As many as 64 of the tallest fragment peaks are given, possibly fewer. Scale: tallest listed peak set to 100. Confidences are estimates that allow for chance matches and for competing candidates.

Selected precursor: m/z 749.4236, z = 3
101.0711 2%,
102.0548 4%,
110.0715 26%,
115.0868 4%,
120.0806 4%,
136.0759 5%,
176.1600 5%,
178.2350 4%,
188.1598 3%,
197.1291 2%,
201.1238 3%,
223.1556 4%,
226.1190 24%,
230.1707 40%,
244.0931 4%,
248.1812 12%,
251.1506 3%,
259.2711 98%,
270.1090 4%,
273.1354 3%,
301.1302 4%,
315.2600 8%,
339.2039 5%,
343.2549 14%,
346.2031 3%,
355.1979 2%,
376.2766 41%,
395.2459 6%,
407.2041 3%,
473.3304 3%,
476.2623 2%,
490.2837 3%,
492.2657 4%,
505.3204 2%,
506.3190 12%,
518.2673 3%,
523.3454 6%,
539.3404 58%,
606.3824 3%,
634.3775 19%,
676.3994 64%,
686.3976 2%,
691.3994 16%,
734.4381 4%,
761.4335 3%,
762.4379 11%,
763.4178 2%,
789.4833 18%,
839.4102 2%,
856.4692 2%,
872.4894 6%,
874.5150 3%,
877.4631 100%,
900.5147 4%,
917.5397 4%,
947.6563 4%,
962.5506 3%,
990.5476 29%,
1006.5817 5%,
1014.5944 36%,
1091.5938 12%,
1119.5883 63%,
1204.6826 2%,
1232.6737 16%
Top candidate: (tmt)-IYQGADLELPQIHYK(tmt)
Probability correct: 0.99
Other candidates: none found
Monoisotopic mass: 2245.2512 Da | Precursor error: -1.0 ppm | Cleavages seen: 14 of 14 | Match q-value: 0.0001 | Species: Bacillus subtilis | Neutral mass: 2245.249 Da | Order not shown by the fragments: none
Annotation:
mz,ion
101.0711,imm(Q)
102.0548,imm(E)
110.0715,imm(H)
136.0759,imm(Y)
223.1556,int(IH-CO)
226.1190,int(PQ)
230.1707,cleaved tag
244.0931,int(GAD)
251.1506,int(IH)
273.1354,int(HY-CO)
301.1302,int(HY)
315.2600,a1
339.2039,int(LPQ)
343.2549,b1
376.2766,y1
395.2459,y4 2+
476.2623,int(PQIH)
506.3190,b2
539.3404,y2
606.3824,a3
634.3775,b3
676.3994,y3
691.3994,b4
734.4381,a5
762.4379,b5
789.4833,y4
877.4631,b6
900.5147,y5-NH3
917.5397,y5
962.5506,a7
990.5476,b7
1014.5944,y6
1091.5938,a8
1119.5883,b8
1204.6826,a9
1232.6737,b9

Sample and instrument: The analysed material came from Bacillus subtilis PY79. Conditions of this sample: strain: PY79; material: mature spores; extract: high pH reversed-phase peptide fraction; fraction: 5. Enzymatic digestion was performed using trypsin. The instrument used was Orbitrap Fusion.